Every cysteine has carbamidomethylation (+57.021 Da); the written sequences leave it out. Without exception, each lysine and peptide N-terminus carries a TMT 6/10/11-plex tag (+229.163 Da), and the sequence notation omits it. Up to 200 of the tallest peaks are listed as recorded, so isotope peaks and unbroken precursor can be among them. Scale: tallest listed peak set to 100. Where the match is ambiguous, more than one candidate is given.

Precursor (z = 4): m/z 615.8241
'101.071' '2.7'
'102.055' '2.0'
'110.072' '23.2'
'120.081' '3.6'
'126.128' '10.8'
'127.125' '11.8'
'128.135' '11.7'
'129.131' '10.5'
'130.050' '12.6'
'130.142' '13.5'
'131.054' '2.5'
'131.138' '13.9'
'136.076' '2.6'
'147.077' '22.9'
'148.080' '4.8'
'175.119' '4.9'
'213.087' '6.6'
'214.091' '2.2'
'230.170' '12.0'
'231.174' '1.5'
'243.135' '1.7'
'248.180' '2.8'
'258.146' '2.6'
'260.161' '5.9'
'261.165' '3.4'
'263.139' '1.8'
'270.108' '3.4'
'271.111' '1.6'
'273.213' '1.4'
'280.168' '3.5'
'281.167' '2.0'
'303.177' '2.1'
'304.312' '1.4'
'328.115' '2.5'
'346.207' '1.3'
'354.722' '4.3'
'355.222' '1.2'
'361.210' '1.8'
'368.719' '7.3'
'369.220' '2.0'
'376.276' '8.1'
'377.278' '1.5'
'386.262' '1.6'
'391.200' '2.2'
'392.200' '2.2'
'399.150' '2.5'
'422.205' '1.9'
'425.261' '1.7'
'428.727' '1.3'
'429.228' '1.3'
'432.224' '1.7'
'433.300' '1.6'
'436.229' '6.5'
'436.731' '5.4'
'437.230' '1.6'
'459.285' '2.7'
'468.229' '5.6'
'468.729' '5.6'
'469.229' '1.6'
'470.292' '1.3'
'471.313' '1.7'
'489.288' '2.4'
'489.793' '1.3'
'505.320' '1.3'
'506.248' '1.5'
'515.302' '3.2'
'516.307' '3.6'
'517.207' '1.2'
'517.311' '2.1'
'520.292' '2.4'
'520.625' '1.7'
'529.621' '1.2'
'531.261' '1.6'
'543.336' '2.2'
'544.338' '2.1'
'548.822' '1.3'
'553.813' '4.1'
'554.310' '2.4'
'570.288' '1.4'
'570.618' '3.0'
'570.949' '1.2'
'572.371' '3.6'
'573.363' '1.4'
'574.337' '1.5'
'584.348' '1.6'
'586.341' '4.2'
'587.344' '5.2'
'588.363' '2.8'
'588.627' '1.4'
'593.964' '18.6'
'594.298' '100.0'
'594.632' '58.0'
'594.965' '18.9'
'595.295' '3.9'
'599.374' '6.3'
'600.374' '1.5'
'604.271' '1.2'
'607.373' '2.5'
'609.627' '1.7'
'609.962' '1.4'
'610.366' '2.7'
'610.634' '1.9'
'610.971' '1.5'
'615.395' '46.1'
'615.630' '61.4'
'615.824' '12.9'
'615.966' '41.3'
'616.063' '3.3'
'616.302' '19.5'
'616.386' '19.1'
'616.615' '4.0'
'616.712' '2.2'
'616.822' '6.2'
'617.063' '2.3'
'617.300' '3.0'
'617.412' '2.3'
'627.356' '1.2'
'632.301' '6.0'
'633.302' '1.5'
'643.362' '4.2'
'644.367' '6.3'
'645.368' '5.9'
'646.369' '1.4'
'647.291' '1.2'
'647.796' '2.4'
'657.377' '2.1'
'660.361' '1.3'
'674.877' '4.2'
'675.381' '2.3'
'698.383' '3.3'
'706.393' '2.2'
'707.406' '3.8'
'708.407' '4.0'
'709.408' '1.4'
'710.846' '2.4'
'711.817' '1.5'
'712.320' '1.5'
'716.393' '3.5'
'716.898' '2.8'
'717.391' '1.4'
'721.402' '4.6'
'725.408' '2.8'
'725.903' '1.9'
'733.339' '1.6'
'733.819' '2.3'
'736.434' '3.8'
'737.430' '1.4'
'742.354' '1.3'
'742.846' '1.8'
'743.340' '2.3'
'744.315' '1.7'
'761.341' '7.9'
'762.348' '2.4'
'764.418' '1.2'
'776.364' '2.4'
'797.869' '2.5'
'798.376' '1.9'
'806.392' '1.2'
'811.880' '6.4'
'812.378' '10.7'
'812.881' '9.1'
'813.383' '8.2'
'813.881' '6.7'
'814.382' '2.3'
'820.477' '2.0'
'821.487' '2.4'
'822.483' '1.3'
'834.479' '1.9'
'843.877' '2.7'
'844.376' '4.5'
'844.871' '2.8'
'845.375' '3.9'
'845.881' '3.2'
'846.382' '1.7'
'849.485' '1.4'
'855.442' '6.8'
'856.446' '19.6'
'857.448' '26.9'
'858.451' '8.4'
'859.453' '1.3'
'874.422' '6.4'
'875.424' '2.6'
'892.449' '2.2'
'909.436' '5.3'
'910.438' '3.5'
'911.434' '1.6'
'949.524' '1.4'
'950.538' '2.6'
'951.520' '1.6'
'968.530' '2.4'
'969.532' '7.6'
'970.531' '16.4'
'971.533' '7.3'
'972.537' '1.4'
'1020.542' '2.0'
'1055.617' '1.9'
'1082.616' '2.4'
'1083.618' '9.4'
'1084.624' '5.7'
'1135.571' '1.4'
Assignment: LQQHIQELETHLEAEEGAR (99%)
PTMs: only the fixed ones
Calculated mass: 2459.2608 Da
Matched intensity: 21%
Cleavages seen: 15 of 18
Protein match: Myosin heavy chain 14 (Myh14, A0A8I6A9A3)
Location: 1010-1028
Measured neutral mass: 2459.267 Da
Order not fixed by the main ion series: L1-Q2, A14-E15, G17-A18
Peak assignments: 101.071 is Imm-Q | 102.055 is Imm-E | 110.072 is Imm-H | 126.128 is reporter | 127.125 is reporter | 128.135 is reporter | 129.131 is reporter | 130.142 is reporter | 131.138 is reporter | 175.119 is y(1) | 230.170 is intact tag | 231.174 is intact tag isotope | 303.177 is y(3) | 368.719 is b(4)^2+ | 369.220 is b(4)^2+ isotope | 425.261 is b(5)^2+ | 432.224 is y(4) | 471.313 is b(2) | 489.288 is b(6)^2+ | 489.793 is b(6)^2+ isotope | 506.248 is y(9)^2+ | 529.621 is b(11)^3+ | 553.813 is b(7)^2+ | 554.310 is b(7)^2+ isotope | 599.374 is b(3) | 600.374 is b(3) isotope | 610.366 is b(8)^2+ | 615.824 is parent^4+ | 632.301 is y(6) | 633.302 is y(6) isotope | 674.877 is b(9)^2+ | 675.381 is b(9)^2+ isotope | 716.393 is b(10)-H2O^2+ | 716.898 is b(10)-H2O^2+ isotope | 725.408 is b(10)^2+ | 725.903 is b(10)^2+ isotope | 733.339 is y(13)-H2O^2+ | 736.434 is b(4) | 742.354 is y(13)^2+ | 743.340 is y(7)-H2O | 744.315 is y(7)-NH3 | 761.341 is y(7) | 762.348 is y(7) isotope | 797.869 is y(14)-NH3^2+ | 798.376 is y(14)-NH3^2+ isotope | 806.392 is y(14)^2+ | 874.422 is y(8) | 875.424 is y(8) isotope

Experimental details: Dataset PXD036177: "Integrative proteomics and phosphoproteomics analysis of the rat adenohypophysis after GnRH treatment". Sample species: Rattus norvegicus. Recorded for this sample: material: adenohypophysis; multiplexed conditions: negative control and GnRH (gonadorelin) treated. Cleavage enzyme: trypsin. Tandem mass spectra were obtained on Q Exactive HF by means of HCD fragmentation.